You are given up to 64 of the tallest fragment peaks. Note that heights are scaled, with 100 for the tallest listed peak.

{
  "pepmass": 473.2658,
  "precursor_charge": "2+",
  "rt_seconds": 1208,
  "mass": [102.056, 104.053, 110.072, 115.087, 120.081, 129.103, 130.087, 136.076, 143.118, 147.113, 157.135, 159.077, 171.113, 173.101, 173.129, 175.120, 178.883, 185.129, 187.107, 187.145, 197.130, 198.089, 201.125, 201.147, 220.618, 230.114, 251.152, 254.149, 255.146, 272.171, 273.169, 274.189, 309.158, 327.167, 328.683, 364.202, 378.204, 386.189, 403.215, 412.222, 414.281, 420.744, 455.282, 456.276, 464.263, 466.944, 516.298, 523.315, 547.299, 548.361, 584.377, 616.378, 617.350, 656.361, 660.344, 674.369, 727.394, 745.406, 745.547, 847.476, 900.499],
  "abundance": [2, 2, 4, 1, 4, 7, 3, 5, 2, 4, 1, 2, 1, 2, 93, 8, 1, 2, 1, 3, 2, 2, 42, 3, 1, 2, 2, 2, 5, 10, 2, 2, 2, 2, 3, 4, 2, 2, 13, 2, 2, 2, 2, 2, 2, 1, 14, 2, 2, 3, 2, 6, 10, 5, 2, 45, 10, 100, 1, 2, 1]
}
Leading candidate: SLAGTIMPR, almost certain
Mods: none
Chemical formula: C40H72N12O12S
Precursor error: +6.0 ppm
Matched intensity: 81%
Bonds covered: 7 of 8
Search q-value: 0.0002
Protein's organism: Acididesulfobacillus acetoxydans
Measured neutral mass: 944.517 Da
Order taken from the database: S1-L2
Ion assignments: 104.053 -> imm. M, 157.135 -> internal-LA-CO, 159.077 -> internal-GT, 173.129 -> a2, 175.120 -> y1, 185.129 -> internal-LA, 201.125 -> b2, 230.114 -> internal-AGT, 254.149 -> b3-H2O, 255.146 -> y2-NH3, 272.171 -> y2, 328.683 -> y6-H2O(2+), 364.202 -> y7-H2O(2+), 386.189 -> y3-NH3, 403.215 -> y3, 412.222 -> b5-H2O, 420.744 -> y8-H2O(2+), 464.263 -> precursor-H2O(2+), 516.298 -> y4, 617.350 -> y5, 656.361 -> y6-H2O, 674.369 -> y6, 727.394 -> y7-H2O, 745.406 -> y7

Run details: The material is from Acididesulfobacillus acetoxydans. The sample: strain: DSM 29876; material: cells; medium: anoxic basal medium with glycerol and yeast extract; time: mid-exponential phase; treatment: nitrate as electron acceptor (20 mM nitrate). Peptides were produced with trypsin as the protease. Peptides were fragmented with HCD and the spectra were recorded on Orbitrap Exploris 480.